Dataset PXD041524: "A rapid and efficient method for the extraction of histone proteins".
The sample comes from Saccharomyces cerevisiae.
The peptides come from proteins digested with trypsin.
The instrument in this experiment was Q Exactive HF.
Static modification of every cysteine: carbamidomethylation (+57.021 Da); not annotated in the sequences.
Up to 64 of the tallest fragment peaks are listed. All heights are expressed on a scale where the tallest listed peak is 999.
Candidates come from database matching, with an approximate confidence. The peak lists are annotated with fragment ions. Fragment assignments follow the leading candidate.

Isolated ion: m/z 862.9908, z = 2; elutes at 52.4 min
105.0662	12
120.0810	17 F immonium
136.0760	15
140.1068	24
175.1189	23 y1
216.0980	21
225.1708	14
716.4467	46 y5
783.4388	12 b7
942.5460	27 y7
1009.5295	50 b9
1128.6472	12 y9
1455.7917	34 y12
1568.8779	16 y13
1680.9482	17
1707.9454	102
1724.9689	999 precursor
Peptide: RLPTESVPEPK[+56.0262]LFR (confidence 40%)